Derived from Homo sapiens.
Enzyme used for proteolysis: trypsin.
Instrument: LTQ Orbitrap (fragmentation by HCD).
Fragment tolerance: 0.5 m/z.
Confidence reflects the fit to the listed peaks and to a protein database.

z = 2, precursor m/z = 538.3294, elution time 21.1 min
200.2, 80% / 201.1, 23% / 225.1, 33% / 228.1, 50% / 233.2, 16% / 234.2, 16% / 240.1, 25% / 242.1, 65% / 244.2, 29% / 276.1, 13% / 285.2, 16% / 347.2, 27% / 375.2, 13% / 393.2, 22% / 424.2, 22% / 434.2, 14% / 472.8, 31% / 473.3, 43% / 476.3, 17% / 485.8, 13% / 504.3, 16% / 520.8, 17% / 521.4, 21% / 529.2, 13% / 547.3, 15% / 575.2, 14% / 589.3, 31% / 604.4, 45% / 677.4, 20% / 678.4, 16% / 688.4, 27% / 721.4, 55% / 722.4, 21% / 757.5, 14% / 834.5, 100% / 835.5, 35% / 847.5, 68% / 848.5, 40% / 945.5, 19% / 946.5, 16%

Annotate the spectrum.
y3+ 393.2 | y4+ 521.4 | y6+ 721.4 | y7+ 834.5 | b2+ 242.1 | y2-H2O+ 228.1 | y3-H2O+ 375.2 | y8-NH3+ 945.5 | b2-NH3+ 225.1 | prec-H2O++ 529.2 | y6+ 13C 722.4 | y7+ 13C 835.5

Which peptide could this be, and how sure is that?
IQLAEKFVK, 0.98

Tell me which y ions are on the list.
y3, y4, y6 and y7.

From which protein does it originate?
Cap-specific mRNA (nucleoside-2'-O-)-methyltransferase 1 (CMTR1, Q8N1G2), residues 680 to 688.